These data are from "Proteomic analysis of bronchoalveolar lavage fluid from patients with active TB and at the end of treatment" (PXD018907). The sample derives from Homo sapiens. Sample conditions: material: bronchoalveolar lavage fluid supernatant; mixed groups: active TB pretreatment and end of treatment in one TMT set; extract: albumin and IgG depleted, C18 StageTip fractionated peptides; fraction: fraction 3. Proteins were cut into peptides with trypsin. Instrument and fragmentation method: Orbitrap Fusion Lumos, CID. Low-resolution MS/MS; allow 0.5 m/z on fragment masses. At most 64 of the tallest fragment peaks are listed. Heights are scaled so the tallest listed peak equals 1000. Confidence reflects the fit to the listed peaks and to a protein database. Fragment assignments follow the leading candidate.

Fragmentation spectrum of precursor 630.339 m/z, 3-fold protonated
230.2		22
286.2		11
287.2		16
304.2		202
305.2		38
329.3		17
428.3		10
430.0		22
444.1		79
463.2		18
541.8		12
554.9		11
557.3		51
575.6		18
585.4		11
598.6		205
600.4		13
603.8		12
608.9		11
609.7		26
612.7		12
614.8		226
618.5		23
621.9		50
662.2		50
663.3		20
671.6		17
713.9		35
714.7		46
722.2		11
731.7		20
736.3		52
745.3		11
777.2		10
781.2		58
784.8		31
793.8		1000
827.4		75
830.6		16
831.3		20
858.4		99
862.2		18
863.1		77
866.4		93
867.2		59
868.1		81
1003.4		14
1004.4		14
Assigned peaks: 304.2 (y2 +ER); 662.2 (y5 +NED); 731.7 (y10(2+)); 781.2 (y11(2+) +V); 614.8 (b7(2+)); 793.8 (b10(2+) +NED); 858.4 (b11(2+) +E); 663.3 (y5 M+1)
Matches: {"[TMT6plex]-VVTK[TMT6plex]PEDNEDER": "confident, 99%"}
PTMs: a TMT 6/10/11-plex tag on the N-terminus and a TMT 6/10/11-plex tag on K4 | Theoretical neutral mass: 1887.9944 Da | Backbone bonds with an ion: 5 of 11 | Taxon: Homo sapiens | Precursor neutral mass: 1887.995 Da